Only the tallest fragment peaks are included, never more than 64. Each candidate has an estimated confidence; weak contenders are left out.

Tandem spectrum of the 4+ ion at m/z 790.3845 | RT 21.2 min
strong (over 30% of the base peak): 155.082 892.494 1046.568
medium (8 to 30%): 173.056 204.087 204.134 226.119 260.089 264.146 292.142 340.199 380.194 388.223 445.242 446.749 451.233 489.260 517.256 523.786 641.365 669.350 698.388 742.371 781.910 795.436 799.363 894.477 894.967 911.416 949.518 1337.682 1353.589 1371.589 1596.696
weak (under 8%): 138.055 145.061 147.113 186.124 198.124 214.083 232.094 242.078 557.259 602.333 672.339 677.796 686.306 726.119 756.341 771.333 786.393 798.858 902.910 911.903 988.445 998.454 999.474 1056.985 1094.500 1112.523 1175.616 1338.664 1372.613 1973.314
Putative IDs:
  DGSPGGKGDRGENGSPGAPGAPGHPGPPGPVGPSGK (0.99)
Monoisotopic mass: 3157.4925 Da
Precursor error: +5.2 ppm
Share of listed intensity explained: 84%
From protein: Collagen alpha-1(III) chain (Col3a1, P08121)
Protein's organism: Mus musculus
Residues the ladder does not order: D1-G2, P4-D9, R10-E12, N13-S15, P16-A18, G20-A21, P22-G23, P30-V31, P33-S34
Fragment matches: a2 145.061, y1 147.113, internal PG 155.082, b2 173.056, y2-18 186.124, y2 204.134, internal PGA 226.119, a3 232.094, b3-18 242.078, b3 260.089, y6-17^2 264.146, internal PGH 292.142, internal PGGK 340.199, internal PGAPG 380.194, y4 388.223, y5 445.242, y10^2 446.749, internal PGAPGA 451.233, y17^3 489.260, internal PGAPGH 517.256, y12^2 523.786, b12^2 557.259, y7 641.365, y15^2 669.350, b15-17^2 677.796, b15^2 686.306, y8 698.388, b26^3 756.341, b9 771.333, y18^2 781.910, y9 795.436, b18^2 798.858, y10 892.494, y21^2 894.477, b21-17^2 902.910, b21^2 911.416, y11 949.518, b23^2 988.445, y12 1046.568, b24^2 1056.985, y15 1337.682, b15-18 1353.589, b15 1371.589, b18 1596.696

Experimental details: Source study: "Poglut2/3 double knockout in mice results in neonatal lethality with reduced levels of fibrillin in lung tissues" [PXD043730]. Source organism: Mus musculus. Protease for the digest: trypsin. The spectra come from Q Exactive, and fragmentation was by HCD.